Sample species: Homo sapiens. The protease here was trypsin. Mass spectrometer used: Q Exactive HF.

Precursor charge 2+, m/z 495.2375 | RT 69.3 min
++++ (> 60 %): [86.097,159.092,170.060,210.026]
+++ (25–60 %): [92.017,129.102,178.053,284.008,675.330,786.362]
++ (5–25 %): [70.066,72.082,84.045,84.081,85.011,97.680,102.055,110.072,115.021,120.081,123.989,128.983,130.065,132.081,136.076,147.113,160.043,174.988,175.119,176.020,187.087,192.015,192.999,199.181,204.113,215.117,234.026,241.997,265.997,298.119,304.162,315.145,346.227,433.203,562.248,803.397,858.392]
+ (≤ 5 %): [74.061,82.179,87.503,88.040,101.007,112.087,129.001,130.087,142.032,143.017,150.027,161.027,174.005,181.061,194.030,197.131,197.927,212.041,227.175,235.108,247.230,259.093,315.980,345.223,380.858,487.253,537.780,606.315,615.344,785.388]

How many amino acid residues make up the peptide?
Its length is 7 residues.

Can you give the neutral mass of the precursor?
Take the m/z, subtract 1.00728, multiply what remains by 2, and you get 988.460 Da.

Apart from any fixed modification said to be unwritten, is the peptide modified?
Negative.

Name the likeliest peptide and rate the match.
WQLEEER (almost certain, 99%)

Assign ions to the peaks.
imm(E-H2O)	84.05
imm(L/I)	86.10
imm(E)	102.06
imm(R-NH3)	112.09
imm(W)	159.09
y1	175.12
b2-NH3	298.12
y2	304.16
b2	315.15
y3	433.20
y4	562.25
y5	675.33
y6-NH3	786.36
y6	803.40